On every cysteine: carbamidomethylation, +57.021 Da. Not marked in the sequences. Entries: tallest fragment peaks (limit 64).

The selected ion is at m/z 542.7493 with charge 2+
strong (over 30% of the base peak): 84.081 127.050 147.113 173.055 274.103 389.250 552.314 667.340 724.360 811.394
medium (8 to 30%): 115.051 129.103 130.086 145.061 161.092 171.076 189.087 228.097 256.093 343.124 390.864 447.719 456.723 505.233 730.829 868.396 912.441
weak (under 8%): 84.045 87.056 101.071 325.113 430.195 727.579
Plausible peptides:
1) GDTSGDYK[+114.0429]K, 98%
Chemical formula: C44H69N13O19; Explained intensity: 83%; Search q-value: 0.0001; Organism: Mus musculus; Measured neutral mass: 1083.484 Da
Fragment annotation: 84.081: imm K-NH3, 129.103: y1-H2O, 130.086: y1-NH3, 145.061: a2, 147.113: y1, 161.092: int(TS-CO), 171.076: int(TS-H2O), 173.055: b2, 189.087: int(TS), 256.093: b3-H2O, 274.103: b3, 343.124: b4-H2O, 389.250: y2, 447.719: y7-H2O^2, 456.723: y7^2, 505.233: y8-H2O^2, 552.314: y3, 667.340: y4, 724.360: y5, 811.394: y6, 912.441: y7

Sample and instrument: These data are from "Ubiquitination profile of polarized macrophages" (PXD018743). The origin of the sample is Mus musculus. Sample conditions: material: macrophages; treatment: interleukin-4; extract: K-ε-GG ubiquitin remnant peptide enrichment. Enzyme: trypsin. MS instrument: Q Exactive | fragmentation: HCD.